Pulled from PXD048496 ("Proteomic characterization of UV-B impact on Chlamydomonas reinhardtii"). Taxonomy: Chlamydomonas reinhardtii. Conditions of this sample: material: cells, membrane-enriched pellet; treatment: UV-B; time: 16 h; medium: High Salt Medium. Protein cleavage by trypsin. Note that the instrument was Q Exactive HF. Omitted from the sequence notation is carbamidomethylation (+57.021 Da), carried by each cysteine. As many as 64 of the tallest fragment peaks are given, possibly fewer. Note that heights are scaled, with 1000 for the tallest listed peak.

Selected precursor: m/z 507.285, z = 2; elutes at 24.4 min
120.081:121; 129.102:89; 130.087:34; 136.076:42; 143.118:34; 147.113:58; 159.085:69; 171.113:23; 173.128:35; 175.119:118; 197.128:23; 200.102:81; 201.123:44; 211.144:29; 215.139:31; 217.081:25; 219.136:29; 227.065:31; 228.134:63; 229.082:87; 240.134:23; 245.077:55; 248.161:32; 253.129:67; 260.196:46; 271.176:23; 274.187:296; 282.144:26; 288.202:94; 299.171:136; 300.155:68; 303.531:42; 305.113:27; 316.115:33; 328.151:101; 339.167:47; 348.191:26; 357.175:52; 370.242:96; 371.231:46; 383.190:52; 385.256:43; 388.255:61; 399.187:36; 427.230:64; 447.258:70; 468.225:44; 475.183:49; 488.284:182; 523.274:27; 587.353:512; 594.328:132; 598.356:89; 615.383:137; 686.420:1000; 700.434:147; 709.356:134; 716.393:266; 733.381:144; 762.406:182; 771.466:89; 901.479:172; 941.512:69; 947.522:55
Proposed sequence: (fo)-EAVAQVQIK, very likely
Mods: formylation on the N-terminus
Elemental formula: C44H76N12O15
Calculated mass: 1012.5553 Da
Intensity explained: 35%
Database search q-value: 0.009
Protein: Small ribosomal subunit protein uS9c (rps9, O20029)
Residues: 13-21
Precursor neutral mass: 1012.555 Da
Order not fixed by the main ion series: E1-A2, Q5-V6
Interpreted peaks: 129.102 (y(1)-H2O), 130.087 (y(1)-NH3), 147.113 (y(1)), 229.082 (b(2)), 260.196 (y(2)), 299.171 (internal-VAQ), 300.155 (a(3)), 328.151 (b(3)), 370.242 (y(3)-H2O), 371.231 (y(3)-NH3), 388.255 (y(3)), 399.187 (b(4)), 427.230 (internal-AQVQ), 598.356 (y(5)-NH3), 615.383 (y(5)), 686.420 (y(6))